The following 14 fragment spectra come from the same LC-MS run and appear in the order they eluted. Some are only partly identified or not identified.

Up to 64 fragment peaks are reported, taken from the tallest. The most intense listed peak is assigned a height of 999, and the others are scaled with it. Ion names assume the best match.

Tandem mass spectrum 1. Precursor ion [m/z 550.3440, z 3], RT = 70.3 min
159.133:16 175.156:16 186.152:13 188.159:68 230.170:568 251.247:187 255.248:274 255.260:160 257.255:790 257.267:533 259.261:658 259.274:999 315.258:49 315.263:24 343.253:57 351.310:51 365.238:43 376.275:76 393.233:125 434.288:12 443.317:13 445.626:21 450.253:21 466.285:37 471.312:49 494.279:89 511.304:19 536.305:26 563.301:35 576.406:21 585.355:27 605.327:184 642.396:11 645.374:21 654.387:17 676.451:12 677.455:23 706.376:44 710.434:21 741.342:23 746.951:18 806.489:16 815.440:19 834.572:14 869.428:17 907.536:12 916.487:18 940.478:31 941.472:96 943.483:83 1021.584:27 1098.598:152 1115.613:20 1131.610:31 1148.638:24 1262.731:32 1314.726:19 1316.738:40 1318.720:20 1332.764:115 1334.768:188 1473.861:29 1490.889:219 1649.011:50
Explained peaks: y1 +K(+229.16) at 376.28, y3 +TK(+229.16) at 834.57, b1 +(+229.16)-L at 343.25, b2 +Q at 471.31, b3 +N at 585.36, b5 +TQ(+0.98) at 815.44, b6 +T at 916.49, y7-NH3++ at 645.37, a1 at 315.26, a2 at 443.32, precursor at 1649.01, cleaved tag at 230.17
Plausible peptides:
1. (+229.16)-LQNTQ(+0.98)TK(+229.16)K(+229.16) (prob. 50%)
2. (+229.16)-LQN(+0.98)TQTK(+229.16)K(+229.16) (prob. 20%)
3. another sequence or form (prob. 30%)

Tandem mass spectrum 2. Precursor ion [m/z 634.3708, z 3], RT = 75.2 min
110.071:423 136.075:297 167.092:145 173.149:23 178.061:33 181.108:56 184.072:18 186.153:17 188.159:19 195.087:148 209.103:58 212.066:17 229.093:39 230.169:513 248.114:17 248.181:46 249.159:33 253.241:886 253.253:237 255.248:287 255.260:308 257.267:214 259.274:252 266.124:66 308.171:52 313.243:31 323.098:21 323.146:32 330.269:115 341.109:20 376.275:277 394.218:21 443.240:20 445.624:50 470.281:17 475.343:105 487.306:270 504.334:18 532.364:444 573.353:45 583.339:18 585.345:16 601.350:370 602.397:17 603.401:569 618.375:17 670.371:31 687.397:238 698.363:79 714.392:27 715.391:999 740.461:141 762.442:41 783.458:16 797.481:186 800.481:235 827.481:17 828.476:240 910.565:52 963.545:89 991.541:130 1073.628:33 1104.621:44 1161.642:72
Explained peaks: y1 +K(+229.16) at 376.28, y2 +V at 475.34, y3 +G at 532.36, y4 +A at 603.40, y5 +H at 740.46, y6 +G at 797.48, y7 +L at 910.57, y8 +Y at 1073.63, b2 +K(+229.16)E at 487.31, b3 +N at 601.35, b4 +N at 715.39, b5 +I at 828.48, b6 +Y at 991.54, b7 +L at 1104.62, b8 +G at 1161.64, y9-NH3++ at 585.35, b2-NH3 at 470.28, b3-H2O at 583.34, b4-NH3 at 698.36, a1 at 330.27, a3 at 573.35, a4 at 687.40, a5 at 800.48, a6 at 963.55, int GH-CO at 167.09, int HA-CO at 181.11, int GH at 195.09, int HA at 209.10, int NN at 229.09, int GHA at 266.12, int LGH at 308.17, int GHAG at 323.15, imm(H) at 110.07, imm(Y) at 136.08, cleaved tag at 230.17
Plausible peptides:
1. K(+229.16)ENNIYLGHAGVK(+229.16) (prob. 95%)
PTMs: a TMT 6/10/11-plex tag on K1 and a TMT 6/10/11-plex tag on K13 | Chemical formula: C80[13C]8H143N21[15N]2O23 | Error: -1.6 ppm | Matched intensity: 71% | Bond coverage: 11 of 12 | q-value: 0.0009

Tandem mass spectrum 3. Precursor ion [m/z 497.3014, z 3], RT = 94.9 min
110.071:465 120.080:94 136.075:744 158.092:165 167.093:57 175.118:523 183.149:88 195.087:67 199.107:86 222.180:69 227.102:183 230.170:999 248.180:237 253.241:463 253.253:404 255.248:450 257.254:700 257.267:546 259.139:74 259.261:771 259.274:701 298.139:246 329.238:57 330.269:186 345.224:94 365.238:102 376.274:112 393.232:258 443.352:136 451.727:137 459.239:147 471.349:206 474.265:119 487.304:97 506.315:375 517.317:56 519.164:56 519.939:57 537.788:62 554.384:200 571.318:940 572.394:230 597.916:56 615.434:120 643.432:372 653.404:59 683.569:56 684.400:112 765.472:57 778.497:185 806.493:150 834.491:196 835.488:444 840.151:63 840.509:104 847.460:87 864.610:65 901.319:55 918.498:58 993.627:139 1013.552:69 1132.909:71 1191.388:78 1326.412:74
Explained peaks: y1 +R at 175.12, y3 +AV at 345.22, y4 +E at 474.27, y5 +P at 571.32, y6 +I at 684.40, y7 +Y at 847.46, y8 +A at 918.50, b2 +K(+229.16)I at 471.35, b3 +T at 572.39, b4 +A at 643.43, b5 +Y at 806.49, y1-NH3 at 158.09, b3-H2O at 554.38, a1 at 330.27, a2 at 443.35, a4 at 615.43, a5 at 778.50, int PEA at 298.14, imm(Y) at 136.08, cleaved tag at 230.17
Plausible peptides:
1. K(+229.16)ITAYIPEAVR (prob. 99%)
PTMs: a TMT 6/10/11-plex tag on K1 | Chemical formula: C66[13C]4H117N16[15N]O18 | Error: -2.9 ppm | Matched intensity: 41% | Bond coverage: 8 of 10 | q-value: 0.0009 | Organism: Mytilus galloprovincialis

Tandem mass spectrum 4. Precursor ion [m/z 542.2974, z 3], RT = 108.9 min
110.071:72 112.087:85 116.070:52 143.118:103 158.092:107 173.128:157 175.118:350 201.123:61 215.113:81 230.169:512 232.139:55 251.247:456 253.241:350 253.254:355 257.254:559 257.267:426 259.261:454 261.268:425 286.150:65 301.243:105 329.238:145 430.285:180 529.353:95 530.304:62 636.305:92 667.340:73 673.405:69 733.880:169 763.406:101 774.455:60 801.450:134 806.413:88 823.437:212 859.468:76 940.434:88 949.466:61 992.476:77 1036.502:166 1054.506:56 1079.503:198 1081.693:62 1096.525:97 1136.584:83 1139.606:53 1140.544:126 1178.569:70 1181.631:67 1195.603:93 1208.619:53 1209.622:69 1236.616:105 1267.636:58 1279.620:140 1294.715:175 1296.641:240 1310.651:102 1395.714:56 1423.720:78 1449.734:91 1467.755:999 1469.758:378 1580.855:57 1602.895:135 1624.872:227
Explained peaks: y1 +R at 175.12, y2 +G at 232.14, y6 at 530.30, y9 +GLT at 801.45, y12 +SGE(+21.98) at 1096.53, y13 +V at 1195.60, y14 +T at 1296.64, b1 +(+229.16)-V at 329.24, b2 +T at 430.29, b3 +V at 529.35, b5 +SG at 673.41, b11 at 1209.62, y1-NH3 at 158.09, y2-NH3 at 215.11, y3-NH3 at 286.15, y11-NH3 at 992.48, y12-NH3 at 1079.50, y13-NH3 at 1178.57, y14-NH3 at 1279.62, b6-H2O at 806.41, a1 at 301.24, a11 at 1181.63, precursor at 1624.87, imm(R-NH3) at 112.09, cleaved tag at 230.17
Plausible peptides:
1. (+229.16)-VTVSGEGLTGGIAGR and a sodium ion in place of a proton (+21.982 Da), position not fixed by the fragments (prob. 90%)
Organism: Mytilus galloprovincialis

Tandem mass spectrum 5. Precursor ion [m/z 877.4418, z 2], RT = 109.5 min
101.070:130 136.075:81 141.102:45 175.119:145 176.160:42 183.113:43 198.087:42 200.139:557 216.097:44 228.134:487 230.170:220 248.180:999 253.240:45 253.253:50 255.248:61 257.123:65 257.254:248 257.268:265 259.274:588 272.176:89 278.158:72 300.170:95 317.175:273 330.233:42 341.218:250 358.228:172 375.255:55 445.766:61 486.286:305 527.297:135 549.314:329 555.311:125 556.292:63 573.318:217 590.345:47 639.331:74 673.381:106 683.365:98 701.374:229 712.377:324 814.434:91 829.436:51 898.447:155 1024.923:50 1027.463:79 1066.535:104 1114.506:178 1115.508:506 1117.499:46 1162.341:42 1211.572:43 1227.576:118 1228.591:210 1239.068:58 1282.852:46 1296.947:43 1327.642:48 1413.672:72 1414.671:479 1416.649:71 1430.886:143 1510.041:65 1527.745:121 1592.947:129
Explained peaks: y1 +R at 175.12, y5 at 639.33, y9 at 1114.51, y11 +WI at 1413.67, b2 +NI at 228.13, b3 +I at 341.22, b4 +W at 527.30, a2 at 200.14, imm(Q) at 101.07
Plausible peptides:
1. NIIWISEC(+57.02)VAQQHR (prob. 99%)
PTMs: carbamidomethylation on C8 | Chemical formula: C76H120N24O22S | Error: -2.2 ppm | Matched intensity: 20% | Bond coverage: 6 of 13 | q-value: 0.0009 | Organism: Mytilus galloprovincialis

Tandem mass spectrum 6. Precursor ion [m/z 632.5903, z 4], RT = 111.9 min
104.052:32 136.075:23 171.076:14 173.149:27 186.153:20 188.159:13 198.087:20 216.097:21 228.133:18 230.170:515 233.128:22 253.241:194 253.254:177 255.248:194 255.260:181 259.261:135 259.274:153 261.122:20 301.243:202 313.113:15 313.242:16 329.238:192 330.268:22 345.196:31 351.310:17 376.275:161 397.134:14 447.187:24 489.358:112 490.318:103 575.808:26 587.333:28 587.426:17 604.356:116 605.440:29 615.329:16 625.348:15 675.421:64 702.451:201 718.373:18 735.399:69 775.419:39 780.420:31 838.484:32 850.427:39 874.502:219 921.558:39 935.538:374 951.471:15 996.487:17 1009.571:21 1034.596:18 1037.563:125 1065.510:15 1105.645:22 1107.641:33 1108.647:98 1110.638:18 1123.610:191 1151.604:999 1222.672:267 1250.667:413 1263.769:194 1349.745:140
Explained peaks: y1 +K(+229.16) at 376.28, y2 +N at 490.32, y3 +N at 604.36, y4 +M at 735.40, y5 +D at 850.43, y6 +T at 951.47, y7 +N at 1065.51, b1 +(+229.16)-K(+229.16) at 587.43, b2 +N(+0.98) at 702.45, b4 +GD at 874.50, b5 +Y at 1037.56, b6 +N at 1151.60, b7 +V at 1250.67, b8 +V at 1349.75, y3-NH3 at 587.33, y4-NH3 at 718.37, b10-NH3++ at 780.42, a5 at 1009.57, a6 at 1123.61, a7 at 1222.67, int NT-H2O at 198.09, int NT at 216.10, int IN at 228.13, imm(M) at 104.05, imm(Y) at 136.08, cleaved tag at 230.17
Plausible peptides:
1. (+229.16)-K(+229.16)N(+0.98)GDYNVVINTDMNNK(+229.16) (prob. 98%)
PTMs: a TMT 6/10/11-plex tag on the N-terminus, a TMT 6/10/11-plex tag on K1, deamidation on N2 and a TMT 6/10/11-plex tag on K16 | Chemical formula: C100[13C]12H182N25[15N]3O35S | Error: -1.4 ppm | Matched intensity: 57% | Bond coverage: 14 of 15 | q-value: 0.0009 | Organism: Mytilus galloprovincialis

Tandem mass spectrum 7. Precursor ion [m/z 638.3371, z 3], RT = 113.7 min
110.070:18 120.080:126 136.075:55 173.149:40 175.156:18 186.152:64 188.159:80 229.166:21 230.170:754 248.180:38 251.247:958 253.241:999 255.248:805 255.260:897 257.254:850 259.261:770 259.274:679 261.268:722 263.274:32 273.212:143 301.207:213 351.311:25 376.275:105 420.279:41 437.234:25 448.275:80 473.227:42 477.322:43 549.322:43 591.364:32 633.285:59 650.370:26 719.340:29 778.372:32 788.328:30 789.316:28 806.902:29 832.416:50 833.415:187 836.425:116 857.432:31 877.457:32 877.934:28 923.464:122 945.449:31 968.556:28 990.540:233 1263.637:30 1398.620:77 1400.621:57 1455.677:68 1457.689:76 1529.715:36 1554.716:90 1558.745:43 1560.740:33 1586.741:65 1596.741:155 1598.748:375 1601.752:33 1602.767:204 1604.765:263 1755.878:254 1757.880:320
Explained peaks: y1 +K(+229.16) at 376.28, y2 +T at 477.32, y3 +N at 591.36, y6 +ITY at 968.56, y9 +SAD(+21.98) at 1263.64, y12++ +FTT at 806.90, b1 +(+229.16)-A at 301.21, b2 +F at 448.28, b3 +T at 549.32, b4 +T at 650.37, b7 +SAD(+21.98) at 945.45, a1 at 273.21, a2 at 420.28, imm(F) at 120.08, imm(Y) at 136.08, cleaved tag at 230.17
Plausible peptides:
1. (+229.16)-AFTTSADITYNTK(+229.16) and a sodium ion in place of a proton (+21.982 Da), position not fixed by the fragments (prob. 40%)
2. another sequence or form (prob. 60%)

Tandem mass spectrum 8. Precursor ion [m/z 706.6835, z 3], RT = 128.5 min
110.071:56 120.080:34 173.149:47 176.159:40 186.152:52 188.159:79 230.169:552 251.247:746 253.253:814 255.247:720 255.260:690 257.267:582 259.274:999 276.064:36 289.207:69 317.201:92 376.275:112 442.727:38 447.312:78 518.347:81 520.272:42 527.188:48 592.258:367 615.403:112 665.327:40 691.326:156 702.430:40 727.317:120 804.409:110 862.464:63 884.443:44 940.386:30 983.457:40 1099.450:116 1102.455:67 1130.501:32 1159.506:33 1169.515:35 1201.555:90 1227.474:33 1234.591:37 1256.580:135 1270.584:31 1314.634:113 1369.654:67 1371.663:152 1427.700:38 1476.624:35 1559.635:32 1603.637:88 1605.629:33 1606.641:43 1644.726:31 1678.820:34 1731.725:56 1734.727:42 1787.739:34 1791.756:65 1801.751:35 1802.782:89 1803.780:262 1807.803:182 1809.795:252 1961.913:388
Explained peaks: y1 +K(+229.16) at 376.28, y2 +A at 447.31, y3 +A at 518.35, y4 +P at 615.40, y5 +S at 702.43, y6 +C(+57.02) at 862.46, y8 +MD(+21.98) at 1130.50, y9 +A at 1201.56, y10 +L at 1314.63, b1 +(+229.16)-S at 317.20, b3 +C(+57.02)D at 592.26, b4 +V at 691.33, b5 +I at 804.41, b9 at 1256.58, a1 at 289.21, cleaved tag at 230.17
Plausible peptides:
1. (+229.16)-SC(+57.02)DVILAMDC(+57.02)SPAAK(+229.16) with a sodium ion in place of a proton (+21.982 Da); the site is not settled (prob. 90%)
Organism: Mytilus galloprovincialis

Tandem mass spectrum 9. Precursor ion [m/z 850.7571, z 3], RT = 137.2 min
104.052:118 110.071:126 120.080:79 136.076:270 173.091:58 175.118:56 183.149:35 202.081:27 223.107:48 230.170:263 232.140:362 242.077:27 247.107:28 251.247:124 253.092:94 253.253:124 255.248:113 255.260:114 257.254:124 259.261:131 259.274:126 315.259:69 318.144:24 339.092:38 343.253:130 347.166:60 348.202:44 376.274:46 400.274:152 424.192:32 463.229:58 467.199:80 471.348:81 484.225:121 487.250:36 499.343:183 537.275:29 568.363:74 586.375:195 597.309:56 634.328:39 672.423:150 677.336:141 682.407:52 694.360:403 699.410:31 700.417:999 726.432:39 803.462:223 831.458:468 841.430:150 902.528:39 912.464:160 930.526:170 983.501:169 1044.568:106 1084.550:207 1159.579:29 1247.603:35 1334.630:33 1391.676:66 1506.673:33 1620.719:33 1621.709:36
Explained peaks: y1 +R at 175.12, y2 +G at 232.14, y3 +D at 347.17, y4 +H at 484.23, y5 +L at 597.31, y6 +P at 694.36, y7 +F at 841.43, y8 +A at 912.46, y9 +A at 983.50, y10 +T at 1084.55, y11 +Y at 1247.60, y13 +GS at 1391.68, b1 +(+229.16)-I at 343.25, b2 +G at 400.27, b3 +V at 499.34, b4 +S at 586.38, b5 +N at 700.42, b6 +M at 831.46, b7 +V at 930.53, b8 +N at 1044.57, y4-NH3 at 467.20, y6-NH3 at 677.34, b4-H2O at 568.36, b5-H2O at 682.41, a1 at 315.26, a3 at 471.35, a5 at 672.42, a6 at 803.46, a7 at 902.53, int TA at 173.09, int SN at 202.08, int HD at 253.09, int PLH at 348.20, int PLHD at 463.23, imm(M) at 104.05, imm(H) at 110.07, imm(F) at 120.08, imm(Y) at 136.08, cleaved tag at 230.17
Plausible peptides:
1. (+229.16)-IGVSNMVNN(+0.98)GSYTAAFPLHDGR (prob. 99%)
PTMs: a TMT 6/10/11-plex tag on the N-terminus and deamidation on N9 | Chemical formula: C108[13C]4H173N30[15N]O35S | Error: -1.6 ppm | Matched intensity: 81% | Bond coverage: 20 of 21 | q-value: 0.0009 | Organism: Mytilus galloprovincialis

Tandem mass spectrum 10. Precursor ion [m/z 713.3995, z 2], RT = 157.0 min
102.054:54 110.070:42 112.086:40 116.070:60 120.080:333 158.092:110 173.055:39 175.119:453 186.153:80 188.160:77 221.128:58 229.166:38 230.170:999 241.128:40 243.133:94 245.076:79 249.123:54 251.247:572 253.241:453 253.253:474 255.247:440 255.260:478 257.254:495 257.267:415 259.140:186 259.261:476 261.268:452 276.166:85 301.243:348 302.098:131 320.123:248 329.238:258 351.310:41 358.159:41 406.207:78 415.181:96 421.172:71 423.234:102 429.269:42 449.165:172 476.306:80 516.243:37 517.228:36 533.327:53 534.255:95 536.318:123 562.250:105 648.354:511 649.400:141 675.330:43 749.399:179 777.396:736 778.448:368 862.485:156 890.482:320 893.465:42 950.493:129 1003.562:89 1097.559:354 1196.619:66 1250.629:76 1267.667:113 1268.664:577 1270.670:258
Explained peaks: y1 +R at 175.12, y2 +T at 276.17, y3 +F at 423.23, y4 +L at 536.32, y5 +L at 649.40, y6 +E at 778.45, y7 +N(+0.98) at 893.47, y8 +G at 950.49, y9 +F at 1097.56, b1 +(+229.16)-V at 329.24, b2 +F at 476.31, b3 +G at 533.33, b4 +N(+0.98) at 648.35, b5 +E at 777.40, b6 +L at 890.48, b7 +L at 1003.56, y1-NH3 at 158.09, y2-NH3 at 259.14, y3-NH3 at 406.21, a1 at 301.24, a5 at 749.40, a6 at 862.49, int GN(+0.98)E at 302.10, int FGN(+0.98) at 320.12, int N(+0.98)EL at 358.16, int GN(+0.98)EL at 415.18, int FGN(+0.98)E at 449.17, imm(E) at 102.05, imm(R-NH3) at 112.09, imm(F) at 120.08, cleaved tag at 230.17
Plausible peptides:
1. (+229.16)-VFGN(+0.98)ELLFTR (prob. 99%)
PTMs: a TMT 6/10/11-plex tag on the N-terminus and deamidation on N4 | Chemical formula: C64[13C]4H105N14[15N]O18 | Error: -1.5 ppm | Matched intensity: 52% | Bond coverage: 9 of 9 | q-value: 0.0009

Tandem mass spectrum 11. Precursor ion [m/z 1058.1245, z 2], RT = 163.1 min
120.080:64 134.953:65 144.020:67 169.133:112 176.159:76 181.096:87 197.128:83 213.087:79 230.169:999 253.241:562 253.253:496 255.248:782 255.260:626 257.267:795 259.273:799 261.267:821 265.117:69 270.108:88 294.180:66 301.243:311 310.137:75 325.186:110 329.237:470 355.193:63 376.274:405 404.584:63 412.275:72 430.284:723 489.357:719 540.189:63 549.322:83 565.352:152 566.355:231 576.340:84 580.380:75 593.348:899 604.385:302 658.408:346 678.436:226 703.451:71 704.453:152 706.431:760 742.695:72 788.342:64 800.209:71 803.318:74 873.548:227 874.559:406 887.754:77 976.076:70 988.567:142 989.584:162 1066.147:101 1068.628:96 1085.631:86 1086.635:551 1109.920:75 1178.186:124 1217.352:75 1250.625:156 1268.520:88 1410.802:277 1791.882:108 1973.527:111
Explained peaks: y1 +K(+229.16) at 376.27, y2 +L at 489.36, y3 +D at 604.39, y4 +V at 703.45, y8 at 1085.63, b1 +(+229.16)-V at 329.24, b2 +T at 430.28, b3 +Y at 593.35, b4 +L at 706.43, b2-H2O at 412.28, a1 at 301.24, a3 at 565.35, a4 at 678.44, int PN(+0.98)G at 270.11, int PVQ at 325.19, cleaved tag at 230.17
Plausible peptides:
1. (+229.16)-VTYLPVQPN(+0.98)GIVDLK(+229.16) (prob. 90%)
PTMs: a TMT 6/10/11-plex tag on the N-terminus, deamidation on N9 and a TMT 6/10/11-plex tag on K15 | Chemical formula: C93[13C]8H165N19[15N]2O27 | Error: -2.3 ppm | Matched intensity: 39% | Bond coverage: 9 of 14 | Organism: Mytilus galloprovincialis

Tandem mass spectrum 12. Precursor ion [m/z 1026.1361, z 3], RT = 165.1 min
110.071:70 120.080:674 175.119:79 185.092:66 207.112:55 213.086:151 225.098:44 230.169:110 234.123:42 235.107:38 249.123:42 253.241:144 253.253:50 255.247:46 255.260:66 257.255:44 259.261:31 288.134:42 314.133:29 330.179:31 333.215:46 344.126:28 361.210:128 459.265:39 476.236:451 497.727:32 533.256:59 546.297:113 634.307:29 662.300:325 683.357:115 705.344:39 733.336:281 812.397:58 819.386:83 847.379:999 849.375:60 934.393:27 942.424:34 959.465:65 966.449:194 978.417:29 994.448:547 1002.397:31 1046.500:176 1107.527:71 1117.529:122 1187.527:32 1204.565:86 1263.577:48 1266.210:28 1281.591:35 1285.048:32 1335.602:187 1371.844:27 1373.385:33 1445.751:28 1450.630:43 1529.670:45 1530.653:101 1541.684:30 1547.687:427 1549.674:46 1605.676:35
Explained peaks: y1 +R at 175.12, y4 +GNL at 459.27, y5 +S at 546.30, y6 +H at 683.36, y7 +E at 812.40, y8 +F at 959.47, y9 +S at 1046.50, y10 +A at 1117.53, y11 +S at 1204.57, y12 +M at 1335.60, y13 +D at 1450.63, y14 +P at 1547.69, b1 +(+229.16)-M at 361.21, b2 +N(+0.98) at 476.24, b3 +G at 533.26, b4 +E at 662.30, b5 +A at 733.34, b6 +N at 847.38, b7 +F at 994.45, b8 +I at 1107.53, b10 +SS at 1281.59, y11-NH3 at 1187.53, y14-H2O at 1529.67, y14-NH3 at 1530.65, b10-H2O at 1263.58, a1 at 333.22, a4 at 634.31, a5 at 705.34, a6 at 819.39, a7 at 966.45, int PD-CO at 185.09, int SF-CO at 207.11, int PD at 213.09, int HS at 225.10, int SF at 235.11, int FT at 249.12, int TPD at 314.13, int PDM at 344.13, imm(H) at 110.07, imm(F) at 120.08, cleaved tag at 230.17
Plausible peptides:
1. (+229.16)-MN(+0.98)GEANFISSFTPDMSASFEHSGNLR (prob. 99%)
PTMs: a TMT 6/10/11-plex tag on the N-terminus and deamidation on N2 | Chemical formula: C129[13C]4H199N34[15N]O45S2 | Error: -1.3 ppm | Matched intensity: 87% | Bond coverage: 21 of 25 | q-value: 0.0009 | Organism: Mytilus galloprovincialis

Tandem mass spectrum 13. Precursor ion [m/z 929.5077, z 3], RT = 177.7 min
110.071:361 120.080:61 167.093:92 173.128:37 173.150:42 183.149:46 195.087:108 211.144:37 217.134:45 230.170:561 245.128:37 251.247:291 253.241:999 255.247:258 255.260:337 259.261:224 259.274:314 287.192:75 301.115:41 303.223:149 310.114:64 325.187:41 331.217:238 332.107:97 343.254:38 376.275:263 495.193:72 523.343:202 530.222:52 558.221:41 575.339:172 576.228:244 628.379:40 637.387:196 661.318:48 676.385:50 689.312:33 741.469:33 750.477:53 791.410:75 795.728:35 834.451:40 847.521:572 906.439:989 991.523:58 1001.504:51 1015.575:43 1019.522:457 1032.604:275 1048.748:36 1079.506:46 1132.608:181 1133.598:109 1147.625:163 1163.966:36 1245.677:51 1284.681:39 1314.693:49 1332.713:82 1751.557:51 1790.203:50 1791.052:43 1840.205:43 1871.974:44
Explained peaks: y1 +K(+229.16) at 376.28, y2 +F at 523.34, y3 +N at 637.39, y4 +L at 750.48, y5 +P at 847.52, y7 +GQ at 1032.60, y8 +N(+0.98) at 1147.63, y9 +H at 1284.68, b1 +(+229.16)-T at 331.22, b3 +PF at 575.34, b4 +T at 676.39, b5 +D at 791.41, b6 +D at 906.44, b7 +I at 1019.52, b8 +I at 1132.61, b9 +L at 1245.68, b10 +S at 1332.71, y7-NH3 at 1015.58, b7-H2O at 1001.50, a1 at 303.22, a7 at 991.52, int GH-CO at 167.09, int PL-CO at 183.15, int GH at 195.09, int PL at 211.14, int PF-CO at 217.13, int PF at 245.13, int N(+0.98)GQ at 301.12, int GHN(+0.98) at 310.11, int PLN at 325.19, int TDD at 332.11, int PFTDD at 576.23, int PFTDDI at 689.31, imm(H) at 110.07, imm(F) at 120.08, cleaved tag at 230.17
Plausible peptides:
1. (+229.16)-TPFTDDIILSIGHN(+0.98)GQPLNFK(+229.16) (prob. 99%)
PTMs: a TMT 6/10/11-plex tag on the N-terminus, deamidation on N14 and a TMT 6/10/11-plex tag on K21 | Chemical formula: C122[13C]8H202N28[15N]2O37 | Error: -1.6 ppm | Matched intensity: 64% | Bond coverage: 17 of 20 | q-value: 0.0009

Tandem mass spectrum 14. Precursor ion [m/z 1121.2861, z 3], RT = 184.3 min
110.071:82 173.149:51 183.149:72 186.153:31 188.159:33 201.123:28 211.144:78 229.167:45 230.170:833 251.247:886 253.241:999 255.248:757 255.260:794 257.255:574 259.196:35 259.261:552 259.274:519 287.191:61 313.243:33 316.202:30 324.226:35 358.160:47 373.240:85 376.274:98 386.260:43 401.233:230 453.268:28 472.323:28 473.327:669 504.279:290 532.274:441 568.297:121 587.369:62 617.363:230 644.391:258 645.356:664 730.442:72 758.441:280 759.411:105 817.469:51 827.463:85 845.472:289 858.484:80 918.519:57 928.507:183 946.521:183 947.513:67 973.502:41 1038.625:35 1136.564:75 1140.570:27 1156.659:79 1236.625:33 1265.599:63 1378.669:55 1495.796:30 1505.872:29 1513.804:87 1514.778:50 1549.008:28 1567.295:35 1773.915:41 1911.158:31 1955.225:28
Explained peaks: y1 +K(+229.16) at 376.27, y2 +P at 473.33, y3 +N at 587.37, y4 +G at 644.39, y5 +N(+0.98) at 759.41, y6 +V at 858.48, y8 +YD at 1136.56, b1 +(+229.16)-G at 287.19, b2 +N at 401.23, b3 +M at 532.27, b4 +L at 645.36, b5 +L at 758.44, b6 +S at 845.47, b7 +T at 946.52, b9 +PI at 1156.66, b12 +LED at 1513.80, b6-H2O at 827.46, b7-H2O at 928.51, b12-H2O at 1495.80, a1 at 259.20, a2 at 373.24, a3 at 504.28, a4 at 617.36, a5 at 730.44, a7 at 918.52, int PIL at 324.23, int LED at 358.16, int PILE at 453.27, int PILED at 568.30, cleaved tag at 230.17
Plausible peptides:
1. (+229.16)-GNMLLSTPILEDIK(+229.16)IEYDVN(+0.98)GNPK(+229.16) (prob. 99%)
PTMs: a TMT 6/10/11-plex tag on the N-terminus, a TMT 6/10/11-plex tag on K14, deamidation on N20 and a TMT 6/10/11-plex tag on K24 | Chemical formula: C142[13C]12H252N31[15N]3O46S | Error: -2.8 ppm | Matched intensity: 48% | Bond coverage: 16 of 23 | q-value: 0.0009 | Organism: Mytilus galloprovincialis

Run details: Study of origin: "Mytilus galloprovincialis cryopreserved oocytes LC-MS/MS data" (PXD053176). Source species: Mytilus galloprovincialis. Conditions of this sample: material: oocytes; multiplexed conditions: seawater control, DMSO 1.5 M, ethylene glycol 1.5 M, each cryoprotectant with flash freezing or monitored slow freezing; fraction: 5. The digestion used trypsin. Mass spectrometer used: LTQ Orbitrap Elite.